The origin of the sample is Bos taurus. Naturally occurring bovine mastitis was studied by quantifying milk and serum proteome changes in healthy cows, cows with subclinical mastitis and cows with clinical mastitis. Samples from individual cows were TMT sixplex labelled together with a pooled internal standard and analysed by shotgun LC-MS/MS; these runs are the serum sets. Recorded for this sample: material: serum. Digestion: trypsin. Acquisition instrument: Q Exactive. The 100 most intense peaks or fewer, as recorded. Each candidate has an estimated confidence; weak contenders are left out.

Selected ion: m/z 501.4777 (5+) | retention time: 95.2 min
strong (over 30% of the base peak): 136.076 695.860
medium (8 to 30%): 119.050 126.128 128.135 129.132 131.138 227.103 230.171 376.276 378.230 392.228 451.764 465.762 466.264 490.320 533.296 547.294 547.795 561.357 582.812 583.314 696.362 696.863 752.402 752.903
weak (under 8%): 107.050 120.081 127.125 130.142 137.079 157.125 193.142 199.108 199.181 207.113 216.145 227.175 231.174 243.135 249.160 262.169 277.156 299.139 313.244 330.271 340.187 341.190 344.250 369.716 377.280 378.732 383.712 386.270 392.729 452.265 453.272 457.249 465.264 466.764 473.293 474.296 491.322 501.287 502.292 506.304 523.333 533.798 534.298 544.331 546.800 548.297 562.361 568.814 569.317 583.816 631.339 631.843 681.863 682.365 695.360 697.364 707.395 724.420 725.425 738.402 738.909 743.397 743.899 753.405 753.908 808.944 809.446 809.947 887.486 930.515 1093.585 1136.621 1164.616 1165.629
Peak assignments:
y1 376.28
y2 490.32
y3 561.36
y4 724.42
y5 887.49
b1 386.27
b2 523.33
b2^2 262.17
b4^2 392.23
b5 930.52
b5^2 465.76
b6 1093.59
b6^2 547.29
b7 1164.62
b7^2 582.81
b8^2 631.34
b9^2 695.86
b10^2 752.40
b11^2 808.94
y2-NH3 473.29
y3-NH3 544.33
y4-NH3 707.40
b2-NH3 506.30
b4-NH3^2 383.71
b5-NH3^2 457.25
b10-H2O^2 743.40
a7 1136.62
PE-CO internal 199.11
LL-CO internal 199.18
PE internal 227.10
LL internal 227.18
EL internal 243.14
LY-CO internal 249.16
LY internal 277.16
PEL internal 340.19
PELL internal 453.27
immonium F 120.08
immonium Y 136.08
cleaved tag 230.17
reporter ion 126.13
reporter ion 127.13
reporter ion 128.14
reporter ion 129.13
reporter ion 130.14
reporter ion 131.14
immonium Y isotope 137.08
cleaved tag isotope 231.17
PEL internal isotope 341.19
y1 isotope 377.28
b4^2 isotope 392.73
b5^2 isotope 466.26
b5^2 2nd isotope 466.76
y2-NH3 isotope 474.30
y2 isotope 491.32
b6^2 isotope 547.80
b6^2 2nd isotope 548.30
y3 isotope 562.36
b7^2 isotope 583.31
b7^2 2nd isotope 583.82
b8^2 isotope 631.84
b9^2 isotope 696.36
b9^2 2nd isotope 696.86
b9^2 3rd isotope 697.36
y4 isotope 725.43
b10-H2O^2 isotope 743.90
b10^2 isotope 752.90
b10^2 2nd isotope 753.41
b10^2 3rd isotope 753.91
b11^2 isotope 809.45
b11^2 2nd isotope 809.95
b7 isotope 1165.63
Proposed sequence: (tmt)-RHPYFYAPELLYYANK(tmt) (high, 99%)
Modified residues: a TMT 6/10/11-plex tag on the N-terminus and a TMT 6/10/11-plex tag on K16 | Chemical formula: C116[13C]8H177N25[15N]2O28 | Theoretical neutral mass: 2502.3465 Da | Precursor error: +2.2 ppm | Intensity explained: 83% | Cleavages seen: 14 of 15 | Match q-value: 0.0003 | Protein match: Albumin (ALB, P02769) | Position in protein: 168-183 | Observed mass: 2502.352 Da